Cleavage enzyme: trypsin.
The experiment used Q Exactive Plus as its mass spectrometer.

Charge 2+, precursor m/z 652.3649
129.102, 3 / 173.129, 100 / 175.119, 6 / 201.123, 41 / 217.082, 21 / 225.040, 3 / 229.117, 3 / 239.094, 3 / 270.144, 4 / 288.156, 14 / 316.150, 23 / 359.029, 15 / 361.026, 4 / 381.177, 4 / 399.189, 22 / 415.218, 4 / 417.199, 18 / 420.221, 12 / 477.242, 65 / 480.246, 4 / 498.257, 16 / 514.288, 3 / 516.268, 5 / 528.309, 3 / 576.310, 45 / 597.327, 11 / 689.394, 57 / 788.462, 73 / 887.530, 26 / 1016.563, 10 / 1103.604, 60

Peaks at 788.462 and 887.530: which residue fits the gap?
The gap equals 99.068 and corresponds to valine (V), which has a residue mass of 99.068.

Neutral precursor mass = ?
1302.715 Da, from (m/z − 1.00728) × 2.

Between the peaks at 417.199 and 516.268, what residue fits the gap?
With a residue mass of 99.068, valine (V) matches the gap of 99.069.

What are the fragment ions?
173.13 a2, 788.46 y8, 477.24 y5, 1103.60 y11, 689.39 y7, 576.31 y6, 201.12 b2, 887.53 y9, 316.15 internal VSE, 399.19 b4-H2O, 217.08 internal SE, 417.20 b4, 498.26 b5-H2O, 288.16 b3, 420.22 y4, 597.33 b6-H2O, 175.12 y1, 516.27 b5, 270.14 b3-H2O, 415.22 internal VSEV, 229.12 internal EV

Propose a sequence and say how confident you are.
TVSEVVLVGGSTR 99%

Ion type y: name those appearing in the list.
y1, y4, y5, y6, y7, y8, y9 and y11.

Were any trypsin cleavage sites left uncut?
Missed cleavages: none.

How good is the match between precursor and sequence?
Theoretical m/z = 652.3644, thus error = +0.7 ppm.